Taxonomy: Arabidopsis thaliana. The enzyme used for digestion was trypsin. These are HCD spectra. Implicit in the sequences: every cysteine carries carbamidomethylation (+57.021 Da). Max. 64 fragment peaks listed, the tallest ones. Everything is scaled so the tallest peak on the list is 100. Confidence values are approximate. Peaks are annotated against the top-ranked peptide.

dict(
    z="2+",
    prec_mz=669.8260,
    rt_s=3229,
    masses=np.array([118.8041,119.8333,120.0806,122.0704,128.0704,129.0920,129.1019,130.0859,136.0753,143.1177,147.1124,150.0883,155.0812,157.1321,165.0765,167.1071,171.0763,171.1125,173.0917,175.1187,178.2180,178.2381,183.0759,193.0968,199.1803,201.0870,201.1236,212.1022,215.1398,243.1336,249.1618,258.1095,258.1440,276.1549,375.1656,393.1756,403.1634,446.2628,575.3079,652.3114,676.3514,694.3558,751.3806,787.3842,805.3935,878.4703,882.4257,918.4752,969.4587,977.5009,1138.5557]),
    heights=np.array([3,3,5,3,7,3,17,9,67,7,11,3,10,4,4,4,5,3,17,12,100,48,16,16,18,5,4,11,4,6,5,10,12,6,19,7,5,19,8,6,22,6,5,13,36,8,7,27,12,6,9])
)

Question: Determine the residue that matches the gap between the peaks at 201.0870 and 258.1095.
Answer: The two peaks differ by 57.0225; this matches glycine (G), residue mass 57.0215.

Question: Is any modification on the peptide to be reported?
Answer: No, nothing to report.

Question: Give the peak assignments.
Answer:
147.1124	y1
276.1549	y2
446.2628	y4
575.3079	y5
676.3514	y6
805.3935	y7
918.4752	y8
1138.5557	y10
201.0870	b2
258.1095	b3
129.1019	y1-H2O
130.0859	y1-NH3
258.1440	y2-H2O
787.3842	y7-H2O
183.0759	b2-H2O
403.1634	b4-H2O
173.0917	a2
143.1177	internal GL-CO
171.1125	internal GL
215.1398	internal LE-CO
243.1336	internal LE
136.0753	imm(Y)

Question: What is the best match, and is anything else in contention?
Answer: EAGYLETEGLEK - almost certain

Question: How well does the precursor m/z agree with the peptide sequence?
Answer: The m/z should be 669.8248 in theory, so the error is +1.8 ppm.

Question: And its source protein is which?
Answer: non-specific serine/threonine protein kinase (AT9943_LOCUS10631, A0A7G2EMW4), residues 83 to 94; it is shared, with other genes numbering 2.